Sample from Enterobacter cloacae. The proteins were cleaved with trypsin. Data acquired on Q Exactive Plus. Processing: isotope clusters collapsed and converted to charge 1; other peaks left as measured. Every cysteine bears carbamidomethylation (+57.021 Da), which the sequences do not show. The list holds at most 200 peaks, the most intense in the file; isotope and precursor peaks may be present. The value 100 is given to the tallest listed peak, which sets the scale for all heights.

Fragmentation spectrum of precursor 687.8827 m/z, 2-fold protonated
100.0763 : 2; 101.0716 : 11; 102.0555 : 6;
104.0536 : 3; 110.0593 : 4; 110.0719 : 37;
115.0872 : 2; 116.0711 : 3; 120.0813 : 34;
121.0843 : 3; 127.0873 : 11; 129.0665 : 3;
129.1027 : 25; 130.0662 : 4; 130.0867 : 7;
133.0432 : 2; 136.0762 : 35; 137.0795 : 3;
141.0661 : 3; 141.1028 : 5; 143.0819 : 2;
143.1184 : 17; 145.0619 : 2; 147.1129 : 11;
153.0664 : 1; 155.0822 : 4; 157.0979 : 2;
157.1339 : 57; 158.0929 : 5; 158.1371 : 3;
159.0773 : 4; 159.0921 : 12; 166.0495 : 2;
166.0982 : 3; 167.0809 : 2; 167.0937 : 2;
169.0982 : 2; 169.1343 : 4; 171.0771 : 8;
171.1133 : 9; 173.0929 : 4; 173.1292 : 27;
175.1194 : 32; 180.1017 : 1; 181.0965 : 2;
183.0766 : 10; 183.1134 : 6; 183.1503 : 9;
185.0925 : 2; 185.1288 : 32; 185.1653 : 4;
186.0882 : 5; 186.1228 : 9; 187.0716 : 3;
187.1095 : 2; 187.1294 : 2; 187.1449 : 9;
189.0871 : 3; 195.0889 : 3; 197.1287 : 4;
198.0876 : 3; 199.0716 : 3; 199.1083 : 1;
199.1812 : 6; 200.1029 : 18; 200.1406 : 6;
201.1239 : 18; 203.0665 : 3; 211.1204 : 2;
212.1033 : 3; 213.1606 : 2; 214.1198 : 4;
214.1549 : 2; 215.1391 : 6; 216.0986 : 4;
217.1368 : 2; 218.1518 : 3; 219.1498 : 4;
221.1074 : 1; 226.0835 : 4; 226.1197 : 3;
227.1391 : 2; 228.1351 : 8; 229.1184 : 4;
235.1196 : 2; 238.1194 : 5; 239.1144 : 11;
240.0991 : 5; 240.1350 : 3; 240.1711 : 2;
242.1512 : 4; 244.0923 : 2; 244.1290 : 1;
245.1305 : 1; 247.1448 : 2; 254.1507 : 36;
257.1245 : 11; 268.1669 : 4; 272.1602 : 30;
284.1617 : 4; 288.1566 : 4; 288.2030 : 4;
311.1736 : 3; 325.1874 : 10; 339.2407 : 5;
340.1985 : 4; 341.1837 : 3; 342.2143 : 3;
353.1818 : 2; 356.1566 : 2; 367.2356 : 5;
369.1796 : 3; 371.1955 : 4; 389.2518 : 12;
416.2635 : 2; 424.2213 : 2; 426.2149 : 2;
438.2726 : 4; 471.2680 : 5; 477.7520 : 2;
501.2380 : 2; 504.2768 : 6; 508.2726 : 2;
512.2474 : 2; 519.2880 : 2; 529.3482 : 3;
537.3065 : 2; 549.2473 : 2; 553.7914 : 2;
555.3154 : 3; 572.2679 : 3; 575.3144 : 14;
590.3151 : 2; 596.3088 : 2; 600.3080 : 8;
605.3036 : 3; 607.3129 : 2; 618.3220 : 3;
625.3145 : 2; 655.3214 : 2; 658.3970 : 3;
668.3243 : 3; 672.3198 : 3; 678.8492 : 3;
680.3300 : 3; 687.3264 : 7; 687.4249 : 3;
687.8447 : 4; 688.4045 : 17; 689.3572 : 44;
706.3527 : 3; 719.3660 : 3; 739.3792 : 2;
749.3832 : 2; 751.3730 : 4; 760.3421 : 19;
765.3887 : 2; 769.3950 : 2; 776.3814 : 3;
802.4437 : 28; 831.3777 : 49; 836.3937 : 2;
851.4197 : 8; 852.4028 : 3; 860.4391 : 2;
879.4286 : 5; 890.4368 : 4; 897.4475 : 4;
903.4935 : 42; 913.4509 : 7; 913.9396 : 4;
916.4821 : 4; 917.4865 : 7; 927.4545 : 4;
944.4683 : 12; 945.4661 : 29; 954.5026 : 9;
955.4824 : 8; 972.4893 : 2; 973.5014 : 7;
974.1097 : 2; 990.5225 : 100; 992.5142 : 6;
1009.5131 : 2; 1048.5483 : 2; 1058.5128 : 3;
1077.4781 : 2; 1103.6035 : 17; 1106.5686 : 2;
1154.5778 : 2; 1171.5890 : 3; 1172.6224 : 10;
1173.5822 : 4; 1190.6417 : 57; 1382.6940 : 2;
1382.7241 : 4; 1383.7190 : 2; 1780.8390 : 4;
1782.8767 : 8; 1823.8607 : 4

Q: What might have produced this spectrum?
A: AISLSTLNADTLR [99%]

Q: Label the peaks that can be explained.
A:
157.13 → a2
158.09 → y1-NH3
158.14 → a2+i
159.08 → AD-CO internal
171.08 → ST-H2O internal
173.13 → IS-CO internal
175.12 → y1
183.11 → IS-H2O internal
185.13 → b2
186.09 → NA internal
187.07 → AD internal
187.14 → TL-CO internal
189.09 → ST internal
197.13 → TL-H2O internal
200.14 → LN-CO internal
201.12 → IS internal
215.14 → TL internal
228.14 → LN internal
254.15 → b3-H2O
272.16 → b3
288.16 → SLS internal
288.20 → y2
367.24 → b4-H2O
389.25 → y3
504.28 → y4
555.32 → b6-H2O
575.31 → y5
802.44 → y7
903.49 → y8
973.50 → y9-NH3
990.52 → y9
1103.60 → y10
1172.62 → y11-H2O
1190.64 → y11

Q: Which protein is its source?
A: FAD-NAD(P)-binding protein (HWQ14_17915, A0A7H8UHP3), residues 297 to 309.

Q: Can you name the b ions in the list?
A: b2 and b3.

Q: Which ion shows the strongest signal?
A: The peak at m/z 990.5225 comes from y9, that is, the last 9 residues (STLNADTLR), charge 1+.

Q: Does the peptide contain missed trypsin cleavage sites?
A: No, none.